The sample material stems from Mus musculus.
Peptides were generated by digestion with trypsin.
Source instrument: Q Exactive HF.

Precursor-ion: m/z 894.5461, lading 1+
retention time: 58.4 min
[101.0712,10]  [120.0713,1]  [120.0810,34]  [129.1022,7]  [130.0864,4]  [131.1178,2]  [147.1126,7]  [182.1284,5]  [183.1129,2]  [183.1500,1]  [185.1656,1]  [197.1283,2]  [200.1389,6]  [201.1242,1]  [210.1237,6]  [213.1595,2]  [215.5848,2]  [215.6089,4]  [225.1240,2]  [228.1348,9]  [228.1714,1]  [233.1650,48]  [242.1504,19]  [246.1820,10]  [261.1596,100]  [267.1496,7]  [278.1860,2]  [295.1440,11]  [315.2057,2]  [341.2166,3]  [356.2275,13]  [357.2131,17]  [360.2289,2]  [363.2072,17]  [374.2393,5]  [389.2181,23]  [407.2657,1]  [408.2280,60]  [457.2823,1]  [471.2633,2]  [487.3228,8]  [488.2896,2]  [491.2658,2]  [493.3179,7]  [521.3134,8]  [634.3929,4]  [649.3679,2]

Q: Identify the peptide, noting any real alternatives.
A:
* LFFLQVK 0.99

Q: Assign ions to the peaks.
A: 101.0712: Imm-Q; 120.0810: Imm-F; 129.1022: y1-H2O; 147.1126: y1; 200.1389: int(QV-CO); 228.1348: int(QV); 228.1714: y2-H2O; 233.1650: a2; 242.1504: int(LQ); 246.1820: y2; 261.1596: b2; 267.1496: int(FF-CO); 295.1440: int(FF); 341.2166: int(LQV); 356.2275: y3-H2O; 374.2393: y3; 389.2181: int(FLQ); 408.2280: b3; 487.3228: y4; 488.2896: int(FLQV); 493.3179: a4; 521.3134: b4; 634.3929: y5; 649.3679: b5